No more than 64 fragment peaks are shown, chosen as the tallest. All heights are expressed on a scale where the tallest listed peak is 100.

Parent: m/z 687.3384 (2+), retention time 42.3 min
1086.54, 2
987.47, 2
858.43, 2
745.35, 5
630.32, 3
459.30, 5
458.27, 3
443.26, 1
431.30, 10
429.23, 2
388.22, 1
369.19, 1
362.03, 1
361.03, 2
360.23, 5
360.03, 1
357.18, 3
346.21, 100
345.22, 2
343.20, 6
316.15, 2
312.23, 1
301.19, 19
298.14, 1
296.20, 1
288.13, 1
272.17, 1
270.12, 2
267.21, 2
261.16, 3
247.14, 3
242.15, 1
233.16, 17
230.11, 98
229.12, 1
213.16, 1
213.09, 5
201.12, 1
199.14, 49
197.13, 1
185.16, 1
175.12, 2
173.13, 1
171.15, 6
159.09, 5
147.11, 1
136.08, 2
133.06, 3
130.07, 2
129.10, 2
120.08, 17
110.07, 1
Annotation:
175.12  y1 +R
272.17  y2 +P
458.27  y4 +SV
630.32  y6 +GD
745.35  y7 +N(deam)
858.43  y8 +L
987.47  y9 +E
1086.54  y10 +V
288.13  b2 +WT
270.12  b2-H2O
369.19  b3-H2O
159.09  immonium W
Putative peptide: WTVELN(deam)GDSVPR (good)
PTMs: deamidation on N6 | Theoretical neutral mass: 1372.6623 Da | Order not fixed by the main ion series: W1-T2, G7-D8, S9-V10

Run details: Digestion protease: trypsin. Precursors were fragmented using HCD; instrument: Q Exactive.